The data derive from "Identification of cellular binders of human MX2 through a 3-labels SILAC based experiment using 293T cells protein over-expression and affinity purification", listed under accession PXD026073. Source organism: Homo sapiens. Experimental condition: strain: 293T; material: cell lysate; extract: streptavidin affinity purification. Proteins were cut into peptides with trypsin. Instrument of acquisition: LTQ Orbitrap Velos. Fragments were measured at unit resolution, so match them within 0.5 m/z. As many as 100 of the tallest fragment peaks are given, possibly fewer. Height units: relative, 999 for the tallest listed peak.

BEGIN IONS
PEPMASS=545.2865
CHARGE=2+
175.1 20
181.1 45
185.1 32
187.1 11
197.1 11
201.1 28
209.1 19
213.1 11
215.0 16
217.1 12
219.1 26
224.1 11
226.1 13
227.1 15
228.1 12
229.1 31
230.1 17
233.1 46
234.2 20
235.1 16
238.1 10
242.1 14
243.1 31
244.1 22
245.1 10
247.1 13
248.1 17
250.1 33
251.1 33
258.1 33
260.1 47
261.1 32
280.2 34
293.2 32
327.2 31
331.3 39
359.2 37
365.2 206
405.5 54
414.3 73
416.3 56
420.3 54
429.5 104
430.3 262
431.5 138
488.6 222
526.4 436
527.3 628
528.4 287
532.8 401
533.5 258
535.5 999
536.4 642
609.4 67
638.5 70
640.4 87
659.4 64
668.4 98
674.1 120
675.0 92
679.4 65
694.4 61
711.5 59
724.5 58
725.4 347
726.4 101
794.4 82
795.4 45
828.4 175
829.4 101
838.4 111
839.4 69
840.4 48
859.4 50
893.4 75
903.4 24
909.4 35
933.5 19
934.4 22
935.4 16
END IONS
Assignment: no reliable match
Observed mass: 1088.558 Da